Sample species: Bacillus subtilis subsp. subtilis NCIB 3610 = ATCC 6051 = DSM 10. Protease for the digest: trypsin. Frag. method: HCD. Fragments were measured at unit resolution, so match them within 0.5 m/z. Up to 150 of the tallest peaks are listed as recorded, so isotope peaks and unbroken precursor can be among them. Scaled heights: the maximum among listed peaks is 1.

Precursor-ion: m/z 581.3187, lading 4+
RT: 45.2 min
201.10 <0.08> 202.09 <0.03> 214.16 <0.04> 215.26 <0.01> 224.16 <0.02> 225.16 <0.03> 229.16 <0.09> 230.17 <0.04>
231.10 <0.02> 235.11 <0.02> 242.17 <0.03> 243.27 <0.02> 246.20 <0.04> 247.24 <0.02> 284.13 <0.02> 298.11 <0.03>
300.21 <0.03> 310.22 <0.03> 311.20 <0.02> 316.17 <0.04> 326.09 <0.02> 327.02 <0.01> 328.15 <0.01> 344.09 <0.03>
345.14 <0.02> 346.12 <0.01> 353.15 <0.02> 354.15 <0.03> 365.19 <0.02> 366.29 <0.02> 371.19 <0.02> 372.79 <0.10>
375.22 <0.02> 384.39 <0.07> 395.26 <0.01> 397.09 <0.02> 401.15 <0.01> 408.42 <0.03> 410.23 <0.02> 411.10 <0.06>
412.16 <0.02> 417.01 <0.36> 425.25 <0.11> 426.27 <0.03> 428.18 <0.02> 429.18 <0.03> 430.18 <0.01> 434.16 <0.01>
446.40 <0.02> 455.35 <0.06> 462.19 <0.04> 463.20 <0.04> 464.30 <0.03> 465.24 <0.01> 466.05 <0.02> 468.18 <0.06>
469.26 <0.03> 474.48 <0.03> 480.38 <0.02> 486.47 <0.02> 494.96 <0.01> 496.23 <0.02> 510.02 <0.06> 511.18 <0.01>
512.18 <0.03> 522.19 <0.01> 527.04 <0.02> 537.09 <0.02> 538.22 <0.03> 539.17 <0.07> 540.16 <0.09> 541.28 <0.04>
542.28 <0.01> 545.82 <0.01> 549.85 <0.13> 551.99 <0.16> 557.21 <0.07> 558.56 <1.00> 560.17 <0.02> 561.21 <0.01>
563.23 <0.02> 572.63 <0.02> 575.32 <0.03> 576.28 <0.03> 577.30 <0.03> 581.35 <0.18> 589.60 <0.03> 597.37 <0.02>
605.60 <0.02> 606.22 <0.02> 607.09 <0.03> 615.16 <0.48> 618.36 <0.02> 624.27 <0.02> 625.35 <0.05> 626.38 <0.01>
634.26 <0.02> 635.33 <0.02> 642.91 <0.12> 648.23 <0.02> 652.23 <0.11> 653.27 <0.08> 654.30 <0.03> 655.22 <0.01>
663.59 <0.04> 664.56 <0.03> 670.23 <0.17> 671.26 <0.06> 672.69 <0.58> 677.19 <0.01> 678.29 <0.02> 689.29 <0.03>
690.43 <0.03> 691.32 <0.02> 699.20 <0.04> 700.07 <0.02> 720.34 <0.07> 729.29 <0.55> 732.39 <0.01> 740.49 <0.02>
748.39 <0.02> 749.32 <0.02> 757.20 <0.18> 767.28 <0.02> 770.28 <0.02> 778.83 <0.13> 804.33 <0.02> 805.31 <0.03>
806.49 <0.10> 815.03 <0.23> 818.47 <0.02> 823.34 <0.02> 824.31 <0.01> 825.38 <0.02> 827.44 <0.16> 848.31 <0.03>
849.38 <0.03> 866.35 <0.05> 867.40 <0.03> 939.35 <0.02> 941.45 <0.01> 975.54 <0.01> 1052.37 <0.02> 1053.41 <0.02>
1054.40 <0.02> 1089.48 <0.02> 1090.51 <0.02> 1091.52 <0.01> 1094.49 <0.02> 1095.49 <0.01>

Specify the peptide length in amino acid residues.
21 amino acid residues.

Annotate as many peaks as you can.
| m/z | ion |
|---|---|
| 214.16 | a2 |
| 242.17 | b2 |
| 372.79 | y10+++ |
| 417.01 | y7++ |
| 468.18 | y4 |
| 540.16 | b5-NH3 |
| 541.28 | b5-NH3 13C |
| 551.99 | y15+++ |
| 557.21 | b5 |
| 558.56 | y10++ |
| 615.16 | y11++ |
| 652.23 | b6-H2O |
| 670.23 | b6 |
| 671.26 | b6 13C |
| 672.69 | y12++ |
| 729.29 | y13++ |
| 778.83 | y14++ |
| 827.44 | y15++ |
| 866.35 | b8 |
| 867.40 | b8 13C |

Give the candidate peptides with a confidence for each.
QLEGELPVLDLPADHARPPVR (99%)

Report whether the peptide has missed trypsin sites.
No site was missed.

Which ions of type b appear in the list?
b2, b5, b6 and b8.

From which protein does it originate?
Plipastatin synthase subunit A (ppsA, P39845), residues 1235 to 1255 (shared; other genes: 1).

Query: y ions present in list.
y4, y7, y10, y11, y12, y13, y14 and y15.